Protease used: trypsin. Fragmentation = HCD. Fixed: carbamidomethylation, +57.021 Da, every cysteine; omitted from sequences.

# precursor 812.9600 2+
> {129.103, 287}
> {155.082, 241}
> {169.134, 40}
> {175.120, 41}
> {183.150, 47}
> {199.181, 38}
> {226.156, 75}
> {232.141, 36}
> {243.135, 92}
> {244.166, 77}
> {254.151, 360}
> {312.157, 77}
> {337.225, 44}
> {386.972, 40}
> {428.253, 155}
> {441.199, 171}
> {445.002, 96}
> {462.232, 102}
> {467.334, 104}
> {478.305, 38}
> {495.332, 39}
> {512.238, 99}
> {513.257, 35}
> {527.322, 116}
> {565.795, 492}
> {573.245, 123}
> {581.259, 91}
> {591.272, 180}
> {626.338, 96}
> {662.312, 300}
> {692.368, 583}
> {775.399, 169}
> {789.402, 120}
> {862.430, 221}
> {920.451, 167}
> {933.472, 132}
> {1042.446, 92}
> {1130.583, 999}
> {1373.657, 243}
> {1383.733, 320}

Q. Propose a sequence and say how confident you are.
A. KIPGVPIMYISNHR
Certainty: secure, 99%

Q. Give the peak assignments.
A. 175.12 is y1, 513.26 is y4, 626.34 is y5, 789.40 is y6, 920.45 is y7, 1130.58 is y9, 565.80 is y9²⁺, 1383.73 is y12, 692.37 is y12²⁺, 495.33 is b5, 478.31 is b5-NH3, 467.33 is a5, 155.08 is int PG, 254.15 is int PGV